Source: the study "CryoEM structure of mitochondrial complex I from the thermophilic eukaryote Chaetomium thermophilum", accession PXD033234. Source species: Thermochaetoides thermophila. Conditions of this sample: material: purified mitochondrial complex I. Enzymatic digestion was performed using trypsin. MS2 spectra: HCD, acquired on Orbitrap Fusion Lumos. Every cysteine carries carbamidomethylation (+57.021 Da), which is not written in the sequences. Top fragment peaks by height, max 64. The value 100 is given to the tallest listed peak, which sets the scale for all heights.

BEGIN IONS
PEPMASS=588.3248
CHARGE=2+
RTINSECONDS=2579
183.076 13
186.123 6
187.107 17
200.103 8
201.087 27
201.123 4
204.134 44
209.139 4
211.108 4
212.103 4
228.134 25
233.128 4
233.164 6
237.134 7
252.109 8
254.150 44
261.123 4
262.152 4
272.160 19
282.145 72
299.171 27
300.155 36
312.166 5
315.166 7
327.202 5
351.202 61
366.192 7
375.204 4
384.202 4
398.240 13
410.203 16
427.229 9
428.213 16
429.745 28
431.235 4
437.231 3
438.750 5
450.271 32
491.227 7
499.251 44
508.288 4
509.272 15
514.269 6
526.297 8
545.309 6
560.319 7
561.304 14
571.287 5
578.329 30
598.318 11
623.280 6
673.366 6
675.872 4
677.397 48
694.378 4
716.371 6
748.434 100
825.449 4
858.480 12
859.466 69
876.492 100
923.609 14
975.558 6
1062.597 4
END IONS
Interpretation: [Acetyl]-ASVQAVQVFGK
Posterior probability: 0.99
PTMs: acetylation on the N-terminus
Calculated mass: 1174.6346 Da
Mass error: +0.4 ppm
Matched intensity: 78%
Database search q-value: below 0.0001
Order not shown by the fragments: G10-K11
Labelled peaks: b2-18 = 183.076; y2-18 = 186.123; y2-17 = 187.107; internal QA = 200.103; b2 = 201.087; y2 = 204.134; internal VQ = 228.134; a3 = 272.160; b3-18 = 282.145; internal VQA = 299.171; b3 = 300.155; internal SVQ = 315.166; internal VQV = 327.202; y3 = 351.202; internal QVF = 375.204; internal VQAV = 398.240; b4-18 = 410.203; internal QAVQ = 427.229; b4 = 428.213; y8(2+) = 438.750; y4 = 450.271; b5 = 499.251; y5-17 = 561.304; y5 = 578.329; b6 = 598.318; y6 = 677.397; y7 = 748.434; b8 = 825.449; y8-17 = 859.466; y8 = 876.492; y9 = 975.558; y10 = 1062.597